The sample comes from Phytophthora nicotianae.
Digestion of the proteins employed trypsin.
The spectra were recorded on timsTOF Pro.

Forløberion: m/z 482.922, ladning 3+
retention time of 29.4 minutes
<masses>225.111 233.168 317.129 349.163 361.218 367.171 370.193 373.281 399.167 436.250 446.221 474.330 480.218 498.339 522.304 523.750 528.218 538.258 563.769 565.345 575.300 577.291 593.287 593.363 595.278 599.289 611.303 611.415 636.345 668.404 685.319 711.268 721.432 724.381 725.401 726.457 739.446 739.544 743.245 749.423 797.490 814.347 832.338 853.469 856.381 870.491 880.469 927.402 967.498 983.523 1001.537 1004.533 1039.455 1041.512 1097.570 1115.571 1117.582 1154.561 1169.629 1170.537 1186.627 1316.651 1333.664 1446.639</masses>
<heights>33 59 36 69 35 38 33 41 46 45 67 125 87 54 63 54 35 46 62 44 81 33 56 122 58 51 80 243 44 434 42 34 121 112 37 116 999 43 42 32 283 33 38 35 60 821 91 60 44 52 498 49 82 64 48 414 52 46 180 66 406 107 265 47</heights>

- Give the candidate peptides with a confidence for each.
  LFANMMAGHTLLK (good)

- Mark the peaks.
  y3: 373.281
y4: 474.330
y6: 668.404
y7: 739.446
y8: 870.491
y9: 1001.537
y10: 1115.571
y11: 1186.627
y12: 1333.664
b5: 577.291
y7-18: 721.432
y7-18^2+: 361.218
y8-17: 853.469
y9-18: 983.523
y10-18: 1097.570
y12-17: 1316.651
b11-17: 1170.537
a2: 233.168
ANM internal: 317.129
AGHT internal: 367.171

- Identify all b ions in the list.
  b5.

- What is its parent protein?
  ATP synthase subunit a (atp6, A0A222AK73), residues 167 to 179.

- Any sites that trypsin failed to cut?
  No missed cleavages.

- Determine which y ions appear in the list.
  y3, y4, y6, y7, y8, y9, y10, y11 and y12.